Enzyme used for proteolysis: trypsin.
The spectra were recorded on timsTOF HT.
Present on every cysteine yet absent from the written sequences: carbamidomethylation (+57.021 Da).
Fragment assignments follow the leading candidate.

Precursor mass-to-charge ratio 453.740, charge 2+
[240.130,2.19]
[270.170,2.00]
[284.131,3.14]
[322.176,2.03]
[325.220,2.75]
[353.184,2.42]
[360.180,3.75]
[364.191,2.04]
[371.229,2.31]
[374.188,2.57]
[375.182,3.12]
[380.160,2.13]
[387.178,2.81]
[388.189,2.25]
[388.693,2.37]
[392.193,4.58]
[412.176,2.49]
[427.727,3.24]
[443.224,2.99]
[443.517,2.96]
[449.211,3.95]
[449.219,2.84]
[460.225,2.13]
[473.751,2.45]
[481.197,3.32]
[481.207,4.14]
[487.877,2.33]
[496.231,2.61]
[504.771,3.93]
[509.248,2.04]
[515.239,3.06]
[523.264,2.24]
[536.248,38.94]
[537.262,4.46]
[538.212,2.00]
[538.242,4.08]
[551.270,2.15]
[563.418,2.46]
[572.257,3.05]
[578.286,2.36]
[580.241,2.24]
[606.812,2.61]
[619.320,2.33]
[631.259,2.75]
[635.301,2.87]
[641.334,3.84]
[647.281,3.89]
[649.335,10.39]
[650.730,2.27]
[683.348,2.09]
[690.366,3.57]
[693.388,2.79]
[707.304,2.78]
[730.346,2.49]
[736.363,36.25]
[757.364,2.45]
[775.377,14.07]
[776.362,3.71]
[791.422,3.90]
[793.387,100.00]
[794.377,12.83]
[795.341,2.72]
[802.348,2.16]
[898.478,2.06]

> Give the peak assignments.
793.387 (y8), 536.248 (y5), 736.363 (y7), 775.377 (y8-H2O), 649.335 (y6), 392.193 (y3), 360.180 (y7-NH3 2+), 776.362 (y8-NH3), 449.219 (y4), 374.188 (y3-H2O), 371.229 (b4), 388.189 (y8-H2O 2+), 240.130 (b3-H2O)

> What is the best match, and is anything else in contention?
IGSISGNMK
Confidence in the match: high
Not ruled out: none

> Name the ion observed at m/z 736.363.
m/z 736.363, ion y7, the last 7 residues (SISGNMK), charge 1+.

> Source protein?
Transcription regulator TrmB N-terminal domain-containing protein (NEF87_001274, A0ABY6HQY6), residues 510 to 518.

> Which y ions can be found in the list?
y3, y4, y5, y6, y7 and y8.

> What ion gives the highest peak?
m/z 793.387: y8, the last 8 residues (GSISGNMK), charge 1+.